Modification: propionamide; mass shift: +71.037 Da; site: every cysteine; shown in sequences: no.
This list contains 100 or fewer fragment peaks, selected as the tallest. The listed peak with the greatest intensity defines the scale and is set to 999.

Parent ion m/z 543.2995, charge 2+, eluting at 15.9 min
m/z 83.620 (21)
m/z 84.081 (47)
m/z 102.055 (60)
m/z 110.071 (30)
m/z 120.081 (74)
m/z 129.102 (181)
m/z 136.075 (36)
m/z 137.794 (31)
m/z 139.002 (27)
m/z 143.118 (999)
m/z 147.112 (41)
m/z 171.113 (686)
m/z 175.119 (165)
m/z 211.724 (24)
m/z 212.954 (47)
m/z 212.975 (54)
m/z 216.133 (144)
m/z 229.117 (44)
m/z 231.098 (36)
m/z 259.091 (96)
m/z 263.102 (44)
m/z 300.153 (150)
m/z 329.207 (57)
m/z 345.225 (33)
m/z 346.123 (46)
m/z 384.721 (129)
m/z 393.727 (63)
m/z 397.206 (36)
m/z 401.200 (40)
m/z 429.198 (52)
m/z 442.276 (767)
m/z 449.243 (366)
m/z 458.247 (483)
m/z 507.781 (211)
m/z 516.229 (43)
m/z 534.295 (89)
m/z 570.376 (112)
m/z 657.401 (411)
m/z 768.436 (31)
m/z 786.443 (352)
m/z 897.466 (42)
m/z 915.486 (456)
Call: AVEESKPGLR
Confidence: near certain, 99%
Other candidates: none
PTMs: none
Calculated monoisotopic mass: 1084.5877 Da
Explained intensity: 90%
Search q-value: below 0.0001
From protein: Ribonuclease inhibitor (RNH1, A0AAA9SSX1)
Position in protein: 518-527
Protein's organism: Bos taurus
Neutral mass: 1084.584 Da
Identified fragments: 84.081 [immonium K-NH3]; 102.055 [immonium E]; 143.118 [a2]; 171.113 [b2]; 175.119 [y1]; 216.133 [int SK]; 229.117 [int VE]; 231.098 [int EE-CO]; 259.091 [int EE]; 300.153 [b3]; 329.207 [y6 2+]; 345.225 [y3]; 346.123 [int EES]; 384.721 [y7-H2O 2+]; 393.727 [y7 2+]; 401.200 [a4]; 429.198 [b4]; 442.276 [y4]; 449.243 [y8-H2O 2+]; 458.247 [y8 2+]; 507.781 [y9 2+]; 516.229 [b5]; 534.295 [p-H2O 2+]; 570.376 [y5]; 657.401 [y6]; 768.436 [y7-H2O]; 786.443 [y7]; 915.486 [y8]

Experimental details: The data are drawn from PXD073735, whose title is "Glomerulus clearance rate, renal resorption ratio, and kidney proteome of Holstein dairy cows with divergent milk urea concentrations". The biological source of the sample is Bos taurus. Sample conditions: strain: German Holstein; material: kidney cortex and medulla; medium: total mixed ration, 15% crude protein. Protease for the digest: trypsin. Source instrument: Q Exactive HF.